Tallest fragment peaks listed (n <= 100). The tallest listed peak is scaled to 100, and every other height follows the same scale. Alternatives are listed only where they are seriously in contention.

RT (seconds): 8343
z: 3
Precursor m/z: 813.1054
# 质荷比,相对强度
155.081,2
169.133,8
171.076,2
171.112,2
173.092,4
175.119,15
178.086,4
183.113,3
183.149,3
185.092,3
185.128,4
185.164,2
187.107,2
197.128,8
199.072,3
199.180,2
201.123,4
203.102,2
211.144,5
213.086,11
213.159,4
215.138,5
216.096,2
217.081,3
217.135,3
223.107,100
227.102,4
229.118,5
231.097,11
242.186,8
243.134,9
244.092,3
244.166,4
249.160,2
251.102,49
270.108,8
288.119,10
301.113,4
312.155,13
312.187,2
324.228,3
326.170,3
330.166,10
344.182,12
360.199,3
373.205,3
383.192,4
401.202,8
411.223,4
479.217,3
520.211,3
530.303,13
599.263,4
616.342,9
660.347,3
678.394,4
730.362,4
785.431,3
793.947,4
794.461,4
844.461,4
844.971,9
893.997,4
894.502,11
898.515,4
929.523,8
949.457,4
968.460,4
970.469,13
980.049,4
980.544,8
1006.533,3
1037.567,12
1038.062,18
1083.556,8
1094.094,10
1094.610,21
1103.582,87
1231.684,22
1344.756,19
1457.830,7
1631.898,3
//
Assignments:
223.107,a2+
1103.582,y11+
251.102,b2+
1231.684,y12+
1344.756,y13+
1038.062,y20++ isotope
175.119,y1+
312.155,internal IDT-H2O
530.303,y6+
1037.567,y20++
344.182,internal TEI
213.086,internal TE-H2O
231.097,internal TE
288.119,internal DTA
1094.094,y21++
330.166,internal IDT
616.342,y12++
243.134,internal EI
401.202,internal IDTA
270.108,internal DTA-H2O
929.523,y18++
242.186,internal LK
1457.830,y14+
215.138,internal EI-CO
229.118,internal ID
201.123,internal VT
173.092,internal TA
844.461,y16++
893.997,y17++
793.947,y15++
980.049,y19++
1006.533,y10+
785.431,y15-NH3++
199.072,internal DT-H2O
360.199,y4+
217.081,internal DT
373.205,internal TAVT
185.092,internal PS
183.113,internal VT-H2O
479.217,b4+
326.170,internal TEI-H2O
171.112,internal AV
203.102,internal TE-CO
155.081,internal TA-H2O
Matches:
1. SYIDTAVTEILKPSFLEGLGAGR - 99%
Calculated monoisotopic mass: 2436.2900 Da | Precursor mass error: +1.8 ppm | Source protein: Uncharacterized protein (SPO2724, Q5LPX2) | Location: 994-1016 | Taxon: Ruegeria pomeroyi | Observed mass: 2436.294 Da | Order not shown by the fragments: S1-Y2, S14-E17, G18-L19, G20-G22

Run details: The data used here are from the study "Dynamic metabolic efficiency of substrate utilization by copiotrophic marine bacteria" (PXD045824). The study covers Alteromonas macleodii and Ruegeria pomeroyi DSS-3. Conditions of this sample: strain: DSS-3; material: cells; medium: acetate. enzyme=trypsin. The experiment used Orbitrap Fusion as its mass spectrometer.